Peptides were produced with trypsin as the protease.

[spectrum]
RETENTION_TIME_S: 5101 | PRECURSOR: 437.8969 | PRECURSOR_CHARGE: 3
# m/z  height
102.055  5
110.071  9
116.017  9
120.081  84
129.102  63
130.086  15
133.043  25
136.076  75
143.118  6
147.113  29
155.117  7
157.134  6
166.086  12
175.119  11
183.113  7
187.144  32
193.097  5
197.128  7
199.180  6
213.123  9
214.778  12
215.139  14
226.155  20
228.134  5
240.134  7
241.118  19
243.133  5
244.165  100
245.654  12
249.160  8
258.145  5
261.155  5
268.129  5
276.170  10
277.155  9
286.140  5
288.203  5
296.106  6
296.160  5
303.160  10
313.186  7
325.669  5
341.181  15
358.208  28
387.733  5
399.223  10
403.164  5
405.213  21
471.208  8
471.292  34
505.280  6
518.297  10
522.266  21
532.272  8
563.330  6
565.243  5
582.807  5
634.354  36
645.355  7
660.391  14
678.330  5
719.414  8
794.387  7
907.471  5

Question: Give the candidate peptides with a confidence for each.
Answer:
* FKELC(cam)YLNPK | 0.99

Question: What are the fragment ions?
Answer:
102.06: Imm-E
120.08: Imm-F
129.10: y(1)-H2O+
130.09: y(1)-NH3+
133.04: Imm-C(cam)
136.08: Imm-Y
147.11: y(1)+
215.14: int. EL-CO
226.16: y(2)-H2O+
228.13: int. LN
240.13: int. KE-H2O
243.13: int. EL
244.17: y(2)+
249.16: int. YL-CO
258.15: int. KE
276.17: b(2)+
277.16: int. YL
303.16: y(7)+++
341.18: y(3)-NH3+
358.21: y(3)+
403.16: int. ELC(cam)
405.21: b(3)+
471.29: y(4)+
518.30: b(4)+
582.81: y(9)++
634.35: y(5)+
678.33: b(5)+
794.39: y(6)+
907.47: y(7)+